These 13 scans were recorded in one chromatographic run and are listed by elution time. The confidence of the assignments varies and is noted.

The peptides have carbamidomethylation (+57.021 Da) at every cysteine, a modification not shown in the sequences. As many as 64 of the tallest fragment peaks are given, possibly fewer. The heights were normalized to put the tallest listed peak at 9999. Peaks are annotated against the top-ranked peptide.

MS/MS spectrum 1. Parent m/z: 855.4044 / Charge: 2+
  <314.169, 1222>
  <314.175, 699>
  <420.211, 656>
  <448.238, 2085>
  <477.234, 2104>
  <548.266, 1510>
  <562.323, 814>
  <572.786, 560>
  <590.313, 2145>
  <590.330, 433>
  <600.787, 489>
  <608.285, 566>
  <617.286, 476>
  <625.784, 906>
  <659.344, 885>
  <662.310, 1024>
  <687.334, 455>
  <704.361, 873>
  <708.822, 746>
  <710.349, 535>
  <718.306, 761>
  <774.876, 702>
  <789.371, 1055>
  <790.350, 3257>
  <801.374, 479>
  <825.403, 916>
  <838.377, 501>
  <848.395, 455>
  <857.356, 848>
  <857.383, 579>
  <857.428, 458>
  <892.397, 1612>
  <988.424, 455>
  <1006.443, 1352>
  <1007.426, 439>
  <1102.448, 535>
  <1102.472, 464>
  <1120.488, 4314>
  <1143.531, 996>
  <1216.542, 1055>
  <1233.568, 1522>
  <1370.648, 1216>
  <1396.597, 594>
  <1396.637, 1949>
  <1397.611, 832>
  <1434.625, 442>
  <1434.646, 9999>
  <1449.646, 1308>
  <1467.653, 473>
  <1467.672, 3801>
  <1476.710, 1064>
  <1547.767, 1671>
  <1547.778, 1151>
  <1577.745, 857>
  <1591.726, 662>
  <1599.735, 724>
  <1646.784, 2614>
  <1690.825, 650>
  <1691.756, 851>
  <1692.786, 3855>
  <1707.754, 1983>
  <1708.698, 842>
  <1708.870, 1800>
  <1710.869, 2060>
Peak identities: b_3+ (314.169); b_4+ (477.234); y_6+ (548.266); a_5+ (562.323); b_5+ (590.313); y_12-H2O++ (608.285); y_12++ (617.286); y_7+ (662.310); b_6-NH3+ (687.334); b_6+ (704.361); y_15-NH3++ (790.350); b_7-NH3+ (801.374); y_9+ (892.397); y_10-H2O+ (988.424); y_10+ (1006.443); y_11-H2O+ (1102.472); y_11+ (1120.488); y_12-NH3+ (1216.542); y_12+ (1233.568); y_13+ (1396.637); b_14+ (1434.646); y_14-H2O+ (1449.646); y_14+ (1467.672)
ID: LEAYINNTQ[+0.9840]NGGSAEK (leaning, 80%); alternatively LEAYINNTQN[+0.9840]GGSAEK (doubtful, 15%)
The site of the modification is ambiguous.
Measured neutral mass: 1708.794 Da

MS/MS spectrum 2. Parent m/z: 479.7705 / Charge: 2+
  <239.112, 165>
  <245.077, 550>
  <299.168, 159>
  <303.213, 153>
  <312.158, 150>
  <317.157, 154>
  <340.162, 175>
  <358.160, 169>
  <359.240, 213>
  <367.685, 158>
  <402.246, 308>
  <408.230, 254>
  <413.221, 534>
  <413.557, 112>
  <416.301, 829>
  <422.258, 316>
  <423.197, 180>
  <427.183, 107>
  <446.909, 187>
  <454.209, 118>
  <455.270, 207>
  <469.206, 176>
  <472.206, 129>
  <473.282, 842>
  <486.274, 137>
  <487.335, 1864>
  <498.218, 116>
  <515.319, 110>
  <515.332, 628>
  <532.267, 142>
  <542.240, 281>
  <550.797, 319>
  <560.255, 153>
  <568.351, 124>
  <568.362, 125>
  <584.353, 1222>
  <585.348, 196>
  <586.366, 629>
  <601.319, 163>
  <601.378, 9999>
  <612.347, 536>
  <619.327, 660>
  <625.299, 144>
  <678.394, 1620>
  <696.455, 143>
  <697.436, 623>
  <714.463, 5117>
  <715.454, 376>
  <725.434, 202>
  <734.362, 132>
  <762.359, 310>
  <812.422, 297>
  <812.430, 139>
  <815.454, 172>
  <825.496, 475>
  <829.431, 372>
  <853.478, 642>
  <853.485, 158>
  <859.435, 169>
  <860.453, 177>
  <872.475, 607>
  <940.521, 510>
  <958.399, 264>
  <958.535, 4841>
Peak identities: b_2+ (245.077); y_2+ (303.213); b_3+ (358.160); y_3+ (416.301); y_7++ (422.258); internal NALR (455.270); b_4+ (472.206); y_4+ (487.335); y_5-NH3+ (584.353); y_5+ (601.378); y_6-NH3+ (697.436); y_6+ (714.463); b_7+ (812.430); y_7-H2O+ (825.496); precursor+ (958.535)
ID: DEINALRK (confident, 99%)
Measured neutral mass: 957.526 Da
Stretches of unproven order: none

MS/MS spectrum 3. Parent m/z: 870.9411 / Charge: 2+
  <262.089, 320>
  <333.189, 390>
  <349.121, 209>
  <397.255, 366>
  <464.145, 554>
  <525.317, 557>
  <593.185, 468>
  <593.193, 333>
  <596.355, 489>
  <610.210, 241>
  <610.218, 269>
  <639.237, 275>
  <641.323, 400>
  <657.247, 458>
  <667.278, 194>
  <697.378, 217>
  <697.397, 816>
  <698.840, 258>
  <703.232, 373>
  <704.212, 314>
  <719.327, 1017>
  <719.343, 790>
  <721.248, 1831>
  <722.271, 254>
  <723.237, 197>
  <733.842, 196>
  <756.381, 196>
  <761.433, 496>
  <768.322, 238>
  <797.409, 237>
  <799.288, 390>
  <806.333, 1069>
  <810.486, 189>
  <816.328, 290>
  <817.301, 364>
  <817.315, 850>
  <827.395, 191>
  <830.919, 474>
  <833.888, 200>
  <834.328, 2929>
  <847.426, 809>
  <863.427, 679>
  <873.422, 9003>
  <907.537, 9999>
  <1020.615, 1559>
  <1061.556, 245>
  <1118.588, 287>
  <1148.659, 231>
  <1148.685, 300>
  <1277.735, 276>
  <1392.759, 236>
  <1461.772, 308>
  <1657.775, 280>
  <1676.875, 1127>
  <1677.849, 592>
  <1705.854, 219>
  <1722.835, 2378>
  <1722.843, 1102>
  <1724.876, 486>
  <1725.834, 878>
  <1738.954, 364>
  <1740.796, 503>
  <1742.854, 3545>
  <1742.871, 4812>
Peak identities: b_2+ (262.089); b_3+ (349.121); y_3+ (397.255); b_4+ (464.145); y_4+ (525.317); b_5+ (593.185); y_5+ (596.355); b_6-CH4SO+ (657.247); y_6+ (697.397); b_6-H2O+ (703.232); b_6-NH3+ (704.212); b_6+ (721.248); y_14++ (797.409); a_7+ (806.333); y_7+ (810.486); b_7-H2O+ (816.328); b_7-NH3+ (817.301); b_7+ (834.328); y_8+ (907.537); y_9+ (1020.615); y_10+ (1148.685); y_11+ (1277.735); y_12+ (1392.759); y_13-H2O+ (1461.772)
ID: M[+15.9949]NSDQ[+0.9840]QIPLTAQHLK (confident, 99%)
Measured neutral mass: 1739.868 Da
Stretches of unproven order: H13-K15

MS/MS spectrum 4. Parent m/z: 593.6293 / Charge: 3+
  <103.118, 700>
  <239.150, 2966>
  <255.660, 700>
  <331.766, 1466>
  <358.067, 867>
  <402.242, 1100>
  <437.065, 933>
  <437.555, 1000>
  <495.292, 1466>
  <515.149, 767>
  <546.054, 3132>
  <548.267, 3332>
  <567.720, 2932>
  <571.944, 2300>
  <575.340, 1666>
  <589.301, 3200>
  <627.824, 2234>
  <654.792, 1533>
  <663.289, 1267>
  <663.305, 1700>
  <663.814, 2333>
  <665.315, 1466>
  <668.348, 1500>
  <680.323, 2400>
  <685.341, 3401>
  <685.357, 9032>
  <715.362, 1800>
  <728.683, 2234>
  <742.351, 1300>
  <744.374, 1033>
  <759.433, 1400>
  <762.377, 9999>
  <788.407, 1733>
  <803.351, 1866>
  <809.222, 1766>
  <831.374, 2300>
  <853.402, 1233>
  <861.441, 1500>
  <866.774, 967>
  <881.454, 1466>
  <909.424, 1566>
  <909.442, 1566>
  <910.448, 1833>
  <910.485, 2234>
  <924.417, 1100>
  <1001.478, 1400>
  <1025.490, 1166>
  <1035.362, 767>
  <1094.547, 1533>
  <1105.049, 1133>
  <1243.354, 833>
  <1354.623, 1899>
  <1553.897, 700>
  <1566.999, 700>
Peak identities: b_2-NH3+ (239.150); y_4+ (402.242); b_5+ (663.305); b_12-H2O++ (680.323); y_7+ (685.357); b_6-H2O+ (744.374); b_6+ (762.377); y_9-NH3+ (853.402); a_7+ (881.454); b_7+ (909.442); b_9+ (1094.547)
ID: VRYEN[+0.9840]VFNAPADAPSK (doubtful, 35%)
Measured neutral mass: 1777.866 Da

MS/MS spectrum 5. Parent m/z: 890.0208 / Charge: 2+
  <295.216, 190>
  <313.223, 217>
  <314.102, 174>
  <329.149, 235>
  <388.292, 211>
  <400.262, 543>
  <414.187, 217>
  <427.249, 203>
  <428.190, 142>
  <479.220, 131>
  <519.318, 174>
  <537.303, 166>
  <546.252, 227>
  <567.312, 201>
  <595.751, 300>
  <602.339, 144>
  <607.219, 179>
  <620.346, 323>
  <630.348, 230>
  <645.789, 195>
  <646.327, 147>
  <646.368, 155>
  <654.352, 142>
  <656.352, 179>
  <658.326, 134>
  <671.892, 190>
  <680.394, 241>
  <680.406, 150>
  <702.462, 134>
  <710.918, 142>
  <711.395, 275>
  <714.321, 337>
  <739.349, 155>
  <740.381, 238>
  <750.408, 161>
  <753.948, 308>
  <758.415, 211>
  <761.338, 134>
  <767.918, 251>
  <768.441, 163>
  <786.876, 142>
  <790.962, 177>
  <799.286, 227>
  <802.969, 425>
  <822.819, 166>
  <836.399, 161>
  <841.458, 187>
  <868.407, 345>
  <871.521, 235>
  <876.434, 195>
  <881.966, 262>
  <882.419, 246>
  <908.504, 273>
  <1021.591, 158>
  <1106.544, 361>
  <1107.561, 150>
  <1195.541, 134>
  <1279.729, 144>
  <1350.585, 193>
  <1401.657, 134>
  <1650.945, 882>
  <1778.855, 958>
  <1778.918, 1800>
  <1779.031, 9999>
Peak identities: no assignments
ID: no confident match
Measured neutral mass: 1778.027 Da

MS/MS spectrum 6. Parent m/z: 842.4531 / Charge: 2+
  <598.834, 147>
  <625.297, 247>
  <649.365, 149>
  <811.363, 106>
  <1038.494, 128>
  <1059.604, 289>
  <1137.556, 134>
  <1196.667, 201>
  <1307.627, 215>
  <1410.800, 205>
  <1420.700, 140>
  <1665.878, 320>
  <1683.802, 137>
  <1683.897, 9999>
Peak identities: y_11++ (598.834); b_6+ (625.297); y_12++ (649.365); b_8+ (811.363); b_10+ (1038.494); y_10+ (1059.604); b_11+ (1137.556); y_11+ (1196.667); b_13-H2O+ (1307.627); y_13+ (1410.800); b_14-H2O+ (1420.700); precursor+ (1683.897)
ID: SGEITHGQ[+0.9840]INVSTLVK (fairly confident, 85%)
From protein: T9SS C-terminal target domain-containing protein (D1632_15930, A0A3M7L8W7)
Species: Chryseobacterium nematophagum
Measured neutral mass: 1682.892 Da
Stretches of unproven order: S1-E3, G7-Q8, I9-N10, S12-K16

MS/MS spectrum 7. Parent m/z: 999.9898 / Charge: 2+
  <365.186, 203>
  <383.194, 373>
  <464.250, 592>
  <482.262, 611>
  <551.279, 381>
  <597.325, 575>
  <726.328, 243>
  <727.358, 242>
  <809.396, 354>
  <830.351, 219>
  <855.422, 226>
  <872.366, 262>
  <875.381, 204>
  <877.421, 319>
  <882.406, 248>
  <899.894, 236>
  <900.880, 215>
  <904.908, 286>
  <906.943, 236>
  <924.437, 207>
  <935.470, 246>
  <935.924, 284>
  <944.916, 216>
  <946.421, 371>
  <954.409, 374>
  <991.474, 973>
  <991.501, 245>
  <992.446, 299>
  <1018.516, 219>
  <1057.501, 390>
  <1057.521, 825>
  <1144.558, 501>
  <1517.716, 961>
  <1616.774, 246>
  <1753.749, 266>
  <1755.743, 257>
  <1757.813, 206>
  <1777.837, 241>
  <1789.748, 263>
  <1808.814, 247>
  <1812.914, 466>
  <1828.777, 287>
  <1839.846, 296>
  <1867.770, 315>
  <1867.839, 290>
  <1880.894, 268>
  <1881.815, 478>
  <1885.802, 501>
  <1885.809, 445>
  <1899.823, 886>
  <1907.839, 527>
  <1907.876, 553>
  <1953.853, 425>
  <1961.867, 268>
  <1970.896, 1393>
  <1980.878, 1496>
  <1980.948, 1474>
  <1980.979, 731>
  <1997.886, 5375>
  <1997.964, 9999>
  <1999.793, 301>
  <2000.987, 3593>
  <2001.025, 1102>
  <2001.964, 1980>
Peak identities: b_4-H2O+ (365.186); b_4+ (383.194); b_5-H2O+ (464.250); b_5+ (482.262); b_6-H2O+ (551.279); y_5+ (597.325); b_8+ (727.358); b_9+ (855.422); y_17++ (906.943); b_10-H2O+ (924.437); y_18++ (935.470); precursor-NH3++ (991.474); y_9+ (1057.521); y_10+ (1144.558); y_14+ (1517.716); y_15+ (1616.774); y_17+ (1812.914)
ID: EGPVVSGTQSPFTN[+0.9840]YSVTK (fairly confident, 85%)
Measured neutral mass: 1997.965 Da
Stretches of unproven order: P3-V4, S6-T8, P11-N14, Y15-K19

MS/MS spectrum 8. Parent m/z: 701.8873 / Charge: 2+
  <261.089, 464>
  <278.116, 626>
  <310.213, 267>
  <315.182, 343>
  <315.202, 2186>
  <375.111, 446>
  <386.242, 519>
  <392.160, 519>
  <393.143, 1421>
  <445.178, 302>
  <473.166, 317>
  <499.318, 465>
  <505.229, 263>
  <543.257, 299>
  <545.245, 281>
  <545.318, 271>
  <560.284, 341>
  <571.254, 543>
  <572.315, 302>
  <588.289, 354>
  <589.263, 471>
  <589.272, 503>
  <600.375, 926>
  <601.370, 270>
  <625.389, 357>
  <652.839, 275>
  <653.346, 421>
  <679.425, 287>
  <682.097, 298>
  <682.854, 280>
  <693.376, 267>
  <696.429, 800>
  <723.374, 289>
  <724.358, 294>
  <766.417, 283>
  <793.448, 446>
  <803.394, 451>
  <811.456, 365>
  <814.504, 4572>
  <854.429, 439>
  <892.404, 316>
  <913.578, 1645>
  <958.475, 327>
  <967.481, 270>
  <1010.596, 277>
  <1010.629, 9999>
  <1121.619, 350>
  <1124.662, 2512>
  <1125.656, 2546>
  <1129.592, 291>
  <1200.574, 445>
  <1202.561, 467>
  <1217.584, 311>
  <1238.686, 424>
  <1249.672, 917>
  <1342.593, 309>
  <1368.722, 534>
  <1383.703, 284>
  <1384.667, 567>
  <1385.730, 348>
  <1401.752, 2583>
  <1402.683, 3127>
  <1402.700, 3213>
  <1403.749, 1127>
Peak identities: b_2-NH3+ (261.089); b_2+ (278.116); internal PVL (310.213); y_3+ (315.202); y_4+ (386.242); b_3+ (393.143); b_4-NH3+ (473.166); y_5+ (499.318); b_5-H2O+ (571.254); b_5+ (589.263); y_6+ (600.375); precursor-NH3++ (693.376); b_7+ (803.394); y_8+ (814.504); y_9+ (913.578); y_10+ (1010.629); y_11+ (1125.656)
ID: YNN[+0.9840]PVLTTLAPAK (confident, 98%)
Measured neutral mass: 1401.760 Da
Stretches of unproven order: Y1-N2, L6-T7, P11-K13

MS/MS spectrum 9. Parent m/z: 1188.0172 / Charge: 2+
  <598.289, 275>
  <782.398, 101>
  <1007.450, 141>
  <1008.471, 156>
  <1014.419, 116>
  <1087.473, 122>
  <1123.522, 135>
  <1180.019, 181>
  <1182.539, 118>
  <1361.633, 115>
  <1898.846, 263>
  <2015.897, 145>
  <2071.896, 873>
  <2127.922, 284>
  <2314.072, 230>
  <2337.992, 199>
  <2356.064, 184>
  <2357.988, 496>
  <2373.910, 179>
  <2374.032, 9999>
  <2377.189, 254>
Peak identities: y_6+ (598.289); y_8+ (782.398); y_18++ (1007.450); b_8+ (1014.419); y_13+ (1361.633); y_17+ (1898.846)
ID: FVN[+0.9840]DPYNYNSTYNAISYSGGK (tentative, 60%); alternatively FVNDPYNYNSTYNAISYSGGK with an M+1 precursor (doubtful, 5%)
A deamidated peptide is hard to tell from a heavier isotope of the unmodified one.
Measured neutral mass: 2374.020 Da

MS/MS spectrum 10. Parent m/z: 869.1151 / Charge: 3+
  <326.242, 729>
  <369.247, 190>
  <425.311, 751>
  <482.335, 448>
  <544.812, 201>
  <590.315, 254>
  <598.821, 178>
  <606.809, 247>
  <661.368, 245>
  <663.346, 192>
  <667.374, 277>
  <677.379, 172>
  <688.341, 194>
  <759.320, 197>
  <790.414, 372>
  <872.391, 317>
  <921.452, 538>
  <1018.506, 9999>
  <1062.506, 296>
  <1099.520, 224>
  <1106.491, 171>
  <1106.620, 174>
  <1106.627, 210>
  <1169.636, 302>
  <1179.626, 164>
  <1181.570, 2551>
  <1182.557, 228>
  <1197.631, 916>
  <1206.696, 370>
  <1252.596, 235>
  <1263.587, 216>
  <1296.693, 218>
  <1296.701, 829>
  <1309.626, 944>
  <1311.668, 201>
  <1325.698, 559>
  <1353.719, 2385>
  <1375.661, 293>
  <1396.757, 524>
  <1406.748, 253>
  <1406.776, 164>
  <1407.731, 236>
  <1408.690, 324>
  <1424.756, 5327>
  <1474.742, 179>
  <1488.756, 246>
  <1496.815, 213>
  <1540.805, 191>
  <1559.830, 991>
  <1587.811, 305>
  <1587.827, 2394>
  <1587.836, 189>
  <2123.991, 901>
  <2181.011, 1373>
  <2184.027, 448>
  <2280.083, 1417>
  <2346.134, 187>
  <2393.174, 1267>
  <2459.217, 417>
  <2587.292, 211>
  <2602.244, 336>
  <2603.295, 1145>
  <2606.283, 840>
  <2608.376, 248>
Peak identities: b_3+ (326.242); b_4+ (425.311); b_5+ (482.335); b_11-H2O++ (590.315); y_5+ (661.368); b_7-NH3+ (677.379); internal PMECLQ (759.320); y_6+ (790.414); y_7+ (921.452); y_8+ (1018.506); y_18++ (1062.506); a_11+ (1169.636); b_11-H2O+ (1179.626); y_9+ (1181.570); b_11+ (1197.631); y_10+ (1252.596); b_12+ (1296.701); y_11+ (1309.626); b_13+ (1353.719); a_14+ (1396.757); b_14-H2O+ (1406.748); b_14-NH3+ (1407.731); y_12+ (1408.690); b_14+ (1424.756); a_15+ (1559.830); b_15+ (1587.827); y_18+ (2123.991); y_19+ (2181.011); y_20+ (2280.083); b_21+ (2346.134); y_21+ (2393.174); b_22+ (2459.217)
ID: VIIVGPN[+0.9840]KQSCVGAYPMECLQIK (tentative, 50%); alternatively VIIVGPNKQ[+0.9840]SCVGAYPMECLQIK (tentative, 45%)
The site of the modification is ambiguous.
Measured neutral mass: 2604.323 Da

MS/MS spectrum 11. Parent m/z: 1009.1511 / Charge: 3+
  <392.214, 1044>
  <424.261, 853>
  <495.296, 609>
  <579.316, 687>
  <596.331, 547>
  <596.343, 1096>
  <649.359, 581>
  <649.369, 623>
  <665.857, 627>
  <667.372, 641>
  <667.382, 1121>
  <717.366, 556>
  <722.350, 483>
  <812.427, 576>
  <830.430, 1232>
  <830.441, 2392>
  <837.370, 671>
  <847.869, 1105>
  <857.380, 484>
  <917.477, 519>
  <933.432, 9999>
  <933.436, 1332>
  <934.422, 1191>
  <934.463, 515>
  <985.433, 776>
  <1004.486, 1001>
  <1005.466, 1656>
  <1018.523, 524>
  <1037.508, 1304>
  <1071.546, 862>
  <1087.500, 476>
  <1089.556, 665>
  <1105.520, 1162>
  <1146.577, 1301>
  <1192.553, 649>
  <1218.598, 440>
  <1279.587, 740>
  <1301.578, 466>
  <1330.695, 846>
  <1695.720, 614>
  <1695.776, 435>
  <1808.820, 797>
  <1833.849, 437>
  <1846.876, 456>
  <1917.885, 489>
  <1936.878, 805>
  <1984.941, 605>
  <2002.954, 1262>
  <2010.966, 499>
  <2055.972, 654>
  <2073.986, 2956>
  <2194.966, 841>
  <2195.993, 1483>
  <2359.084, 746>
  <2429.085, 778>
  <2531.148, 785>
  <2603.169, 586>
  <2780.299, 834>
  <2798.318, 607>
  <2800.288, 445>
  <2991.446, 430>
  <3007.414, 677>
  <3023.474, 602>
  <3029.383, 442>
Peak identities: no assignments
ID: unknown
Measured neutral mass: 3024.431 Da

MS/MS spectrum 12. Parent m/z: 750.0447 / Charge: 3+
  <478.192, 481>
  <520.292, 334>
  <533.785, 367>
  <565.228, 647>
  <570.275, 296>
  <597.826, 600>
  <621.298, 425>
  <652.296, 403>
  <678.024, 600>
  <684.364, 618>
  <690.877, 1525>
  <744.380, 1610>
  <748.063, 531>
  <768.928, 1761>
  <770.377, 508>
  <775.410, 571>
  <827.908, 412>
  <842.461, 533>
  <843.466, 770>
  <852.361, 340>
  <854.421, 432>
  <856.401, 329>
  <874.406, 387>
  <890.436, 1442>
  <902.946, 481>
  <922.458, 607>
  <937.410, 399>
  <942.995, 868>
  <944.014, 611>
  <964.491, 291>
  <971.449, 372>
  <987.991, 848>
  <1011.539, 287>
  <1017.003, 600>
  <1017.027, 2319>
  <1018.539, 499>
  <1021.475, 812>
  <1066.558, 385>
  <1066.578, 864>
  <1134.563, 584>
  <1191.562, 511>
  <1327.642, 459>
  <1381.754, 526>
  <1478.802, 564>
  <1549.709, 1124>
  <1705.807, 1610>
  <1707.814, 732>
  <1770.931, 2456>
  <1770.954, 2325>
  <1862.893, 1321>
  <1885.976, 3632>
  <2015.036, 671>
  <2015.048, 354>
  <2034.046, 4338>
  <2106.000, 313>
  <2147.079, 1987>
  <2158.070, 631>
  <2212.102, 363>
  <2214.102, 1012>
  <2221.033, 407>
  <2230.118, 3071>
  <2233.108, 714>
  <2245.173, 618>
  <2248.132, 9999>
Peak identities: b_4+ (478.192); y_9++ (533.785); b_5+ (565.228); y_10++ (597.826); y_18+++ (678.024); y_5+ (684.364); y_12++ (690.877); precursor-NH3+++ (744.380); y_14++ (768.928); y_15++ (842.461); b_9-H2O+ (937.410); y_17++ (942.995); y_9+ (1066.558); y_16+ (1770.931); y_18-NH3+ (2015.036); y_19+ (2147.079); precursor+ (2248.132)
ID: TN[+0.9840]FNSFGVSVKPGLDYFLNK (tentative, 40%); alternatively TNFN[+0.9840]SFGVSVKPGLDYFLNK (doubtful, 35%)
The site of the modification is ambiguous.
Measured neutral mass: 2247.112 Da

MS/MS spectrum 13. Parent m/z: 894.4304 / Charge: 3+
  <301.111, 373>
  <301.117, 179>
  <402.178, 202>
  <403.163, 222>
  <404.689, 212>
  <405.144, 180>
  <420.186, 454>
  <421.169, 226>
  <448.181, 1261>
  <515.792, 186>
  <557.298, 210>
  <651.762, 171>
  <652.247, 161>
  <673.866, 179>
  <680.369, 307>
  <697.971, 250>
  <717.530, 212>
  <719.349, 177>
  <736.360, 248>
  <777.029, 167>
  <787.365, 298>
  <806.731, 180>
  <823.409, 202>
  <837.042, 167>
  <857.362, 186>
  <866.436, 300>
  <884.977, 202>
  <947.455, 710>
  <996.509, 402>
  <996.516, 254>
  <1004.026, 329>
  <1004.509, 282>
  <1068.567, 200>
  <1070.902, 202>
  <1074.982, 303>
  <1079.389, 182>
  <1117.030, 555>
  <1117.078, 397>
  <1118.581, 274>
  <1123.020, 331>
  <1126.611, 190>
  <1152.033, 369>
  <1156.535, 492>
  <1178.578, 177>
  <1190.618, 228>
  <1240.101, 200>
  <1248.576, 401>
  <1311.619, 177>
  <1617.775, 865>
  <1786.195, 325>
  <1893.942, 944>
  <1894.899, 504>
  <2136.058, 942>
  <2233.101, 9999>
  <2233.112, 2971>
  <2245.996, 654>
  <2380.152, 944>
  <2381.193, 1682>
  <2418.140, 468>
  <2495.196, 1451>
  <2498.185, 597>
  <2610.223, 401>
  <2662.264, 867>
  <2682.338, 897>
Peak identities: b_3+ (301.117); a_4+ (420.186); b_4+ (448.181); b_7+ (787.365); y_17++ (947.455); y_18++ (1004.026); y_15+ (1617.775); y_17+ (1893.942); y_19+ (2136.058); y_20+ (2233.101); y_21+ (2380.152); y_22+ (2495.196)
ID: ANDFPEIYLFYGESDKVLSGSNSK with an M+1 precursor (leaning, 65%)
Measured neutral mass: 2680.269 Da (M+1 peak)

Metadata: Sampled organism(s): Chryseobacterium nematophagum. Overnight culture supernatants were filtered and proteins precipitated with TCA, then digested with trypsin by FASP. Peptides were run by nanoLC on a C18 Aurora column coupled to a timsTOF HT in DDA-PASEF mode. Sample conditions: material: culture supernatant (secreted proteins); genotype: wild type; time: overnight culture; extract: TCA precipitation. Digestion was done with trypsin. MS used: timsTOF HT.